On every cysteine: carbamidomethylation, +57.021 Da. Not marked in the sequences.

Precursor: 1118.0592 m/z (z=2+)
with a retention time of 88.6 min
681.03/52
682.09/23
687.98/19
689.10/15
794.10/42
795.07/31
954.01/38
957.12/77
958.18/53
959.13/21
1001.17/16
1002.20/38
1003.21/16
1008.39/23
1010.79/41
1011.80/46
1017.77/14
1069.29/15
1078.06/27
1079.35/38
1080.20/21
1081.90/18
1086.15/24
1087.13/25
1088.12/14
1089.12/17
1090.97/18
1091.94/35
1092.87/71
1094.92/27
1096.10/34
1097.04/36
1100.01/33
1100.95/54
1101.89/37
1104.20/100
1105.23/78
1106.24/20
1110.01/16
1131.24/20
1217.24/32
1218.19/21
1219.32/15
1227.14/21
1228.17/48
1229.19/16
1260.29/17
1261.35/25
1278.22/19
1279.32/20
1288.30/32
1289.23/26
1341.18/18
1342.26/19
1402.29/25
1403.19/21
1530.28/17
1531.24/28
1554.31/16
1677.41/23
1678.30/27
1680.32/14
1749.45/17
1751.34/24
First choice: TLNTGAFQNAIFYLNSFADK
Probability: 99%
Formula: C103H151N25O31; Calculated monoisotopic mass: 2234.1008 Da; Error: +1.4 ppm; Cleavages seen: 10 of 19; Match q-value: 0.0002; Measured neutral mass: 2234.104 Da
Ions assigned:
1104.20  y9
1105.23  y9+i
957.12  y8
958.18  y8+i
681.03  y6
794.10  y7
1010.79  y18^2
954.01  y17^2
1288.30  y11
1217.24  y10
1678.30  y14+i
1289.23  y11+i
1261.35  b12-NH3
1087.13  y9-NH3
1402.29  y12
1086.15  y9-H2O
682.09  y6+i
1677.41  y14
1218.19  y10+i
1403.19  y12+i
1131.24  b11
687.98  b7-NH3
1278.22  b12
1260.29  b12-H2O
1001.17  b10-NH3
1088.12  y9-NH3+i

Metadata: The sample was digested using trypsin. The data were collected using CID fragmentation. The fragment scans are low resolution (about ±0.5 m/z).